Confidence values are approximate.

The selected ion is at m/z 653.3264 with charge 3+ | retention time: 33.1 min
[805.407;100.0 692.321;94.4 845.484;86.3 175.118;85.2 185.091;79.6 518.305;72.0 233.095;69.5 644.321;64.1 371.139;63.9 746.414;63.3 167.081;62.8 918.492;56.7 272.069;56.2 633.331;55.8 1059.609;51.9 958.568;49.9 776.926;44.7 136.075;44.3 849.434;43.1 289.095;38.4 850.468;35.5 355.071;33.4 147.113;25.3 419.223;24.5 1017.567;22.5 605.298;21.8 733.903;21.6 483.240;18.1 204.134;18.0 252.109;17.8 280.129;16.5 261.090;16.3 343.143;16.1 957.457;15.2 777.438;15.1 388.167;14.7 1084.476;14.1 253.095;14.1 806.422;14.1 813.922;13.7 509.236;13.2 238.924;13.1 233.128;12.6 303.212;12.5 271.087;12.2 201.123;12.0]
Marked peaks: y1 at 175.118, y2 at 303.212, y4 at 518.305, y5 at 633.331, y6 at 746.414, y7 at 845.484, y8 at 958.568, y9 at 1059.609, y13++ at 733.903, y14++ at 813.922, y15++ at 849.434, b2 at 261.090, y14-NH3++ at 805.407, a2 at 233.095, int NH at 252.109, int AC(+57.02)G at 289.095, int AC(+57.02)GV at 388.167
Best match: EMAC(+57.02)GVNHTIVIDSQKR
Confidence: high, 99%
Modifications: carbamidomethylation on C4
Chemical formula: C80H136N26O27S2
Calculated monoisotopic mass: 1956.9510 Da
Precursor mass error: +3.3 ppm
Matched intensity: 47%
Bonds covered: 11 of 16
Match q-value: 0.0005
From protein: RCC1-like domain-containing protein (DPMN_157672, A0A9D4EIG8)
Protein positions: 295-311
Organism: Dreissena polymorpha

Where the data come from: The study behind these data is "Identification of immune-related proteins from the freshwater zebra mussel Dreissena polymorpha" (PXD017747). The sample under study is from Dreissena polymorpha. Proteolysis: trypsin. Spectrometer: Q Exactive HF.